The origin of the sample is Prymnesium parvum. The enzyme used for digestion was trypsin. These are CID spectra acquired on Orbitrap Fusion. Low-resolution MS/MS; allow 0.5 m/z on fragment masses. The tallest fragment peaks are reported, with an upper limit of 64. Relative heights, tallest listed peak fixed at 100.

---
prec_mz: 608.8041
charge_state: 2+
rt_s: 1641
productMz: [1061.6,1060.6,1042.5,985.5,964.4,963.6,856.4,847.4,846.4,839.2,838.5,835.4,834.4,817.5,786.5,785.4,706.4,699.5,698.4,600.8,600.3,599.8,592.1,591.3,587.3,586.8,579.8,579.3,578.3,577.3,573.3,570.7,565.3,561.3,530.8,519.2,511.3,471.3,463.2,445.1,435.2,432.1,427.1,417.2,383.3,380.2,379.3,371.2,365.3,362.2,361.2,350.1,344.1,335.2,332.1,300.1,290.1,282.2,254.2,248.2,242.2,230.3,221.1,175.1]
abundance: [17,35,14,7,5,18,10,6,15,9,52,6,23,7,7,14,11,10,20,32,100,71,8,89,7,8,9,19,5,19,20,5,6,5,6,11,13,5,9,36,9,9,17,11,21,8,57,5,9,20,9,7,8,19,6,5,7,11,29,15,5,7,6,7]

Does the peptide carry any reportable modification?
The answer is no.

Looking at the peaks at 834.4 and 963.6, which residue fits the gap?
The gap amounts to 129.2; the matching residue is glutamate (E) at residue mass 129.0.

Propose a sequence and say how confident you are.
RPEQPTEFGR 99%

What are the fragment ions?
175.1 y1, 254.2 b2, 361.2 y3-18, 362.2 y3-17, 365.3 b3-18, 379.3 y3, 380.2 y3 13C, 383.3 b3, 511.3 b4, 530.8 y9^2, 599.8 precursor-18^2, 706.4 y6, 817.5 y7-17, 834.4 y7, 835.4 y7 13C, 838.5 b7, 963.6 y8, 964.4 y8 13C, 985.5 b8, 1042.5 b9, 1060.6 y9, 1061.6 y9 13C